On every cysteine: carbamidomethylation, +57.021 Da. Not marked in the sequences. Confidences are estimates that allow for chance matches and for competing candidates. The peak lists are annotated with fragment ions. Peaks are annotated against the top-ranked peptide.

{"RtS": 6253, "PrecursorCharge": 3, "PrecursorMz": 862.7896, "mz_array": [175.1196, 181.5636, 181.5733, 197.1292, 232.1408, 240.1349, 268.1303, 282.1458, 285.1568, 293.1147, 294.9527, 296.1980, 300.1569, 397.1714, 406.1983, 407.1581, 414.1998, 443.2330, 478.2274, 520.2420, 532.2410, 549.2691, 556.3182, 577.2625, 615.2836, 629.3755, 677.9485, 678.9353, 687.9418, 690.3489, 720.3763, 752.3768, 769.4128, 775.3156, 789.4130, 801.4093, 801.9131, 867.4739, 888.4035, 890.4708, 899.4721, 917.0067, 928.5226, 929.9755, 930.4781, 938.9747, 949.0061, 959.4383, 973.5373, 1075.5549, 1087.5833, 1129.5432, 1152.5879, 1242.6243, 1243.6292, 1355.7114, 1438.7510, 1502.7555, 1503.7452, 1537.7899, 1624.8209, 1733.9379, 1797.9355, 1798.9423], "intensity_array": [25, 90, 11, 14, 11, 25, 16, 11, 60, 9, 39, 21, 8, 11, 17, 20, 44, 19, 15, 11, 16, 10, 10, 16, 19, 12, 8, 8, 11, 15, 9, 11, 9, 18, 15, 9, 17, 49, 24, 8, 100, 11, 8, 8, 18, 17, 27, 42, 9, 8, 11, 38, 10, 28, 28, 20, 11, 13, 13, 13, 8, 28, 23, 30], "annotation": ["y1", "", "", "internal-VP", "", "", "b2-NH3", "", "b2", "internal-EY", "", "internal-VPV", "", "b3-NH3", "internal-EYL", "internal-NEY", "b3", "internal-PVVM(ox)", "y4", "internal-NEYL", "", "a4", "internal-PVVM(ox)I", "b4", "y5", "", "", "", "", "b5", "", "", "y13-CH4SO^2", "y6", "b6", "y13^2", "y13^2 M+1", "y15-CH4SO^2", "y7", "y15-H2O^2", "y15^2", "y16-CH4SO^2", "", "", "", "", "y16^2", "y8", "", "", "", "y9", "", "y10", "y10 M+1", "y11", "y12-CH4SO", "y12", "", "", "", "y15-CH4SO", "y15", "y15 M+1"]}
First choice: K(ac)NEYLVPVVM(ox)ILK(ac)ALCHTSDR
How sure: good, 90%
Molecular formula: C114H188N30O34S2; Theoretical neutral mass: 2585.3346 Da; Error: +4.8 ppm; Intensity explained: 70%; Backbone bonds with an ion: 16 of 20; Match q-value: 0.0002; Protein match: DNA-directed RNA polymerase I subunit RPA135 (RPA135, P22138); Location: 266-286; Organism: Saccharomyces cerevisiae; Precursor neutral mass: 2585.347 Da

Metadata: Species sampled: Saccharomyces cerevisiae. Peptides were produced with trypsin as the protease. Spectra from Orbitrap Eclipse, fragmentation method HCD.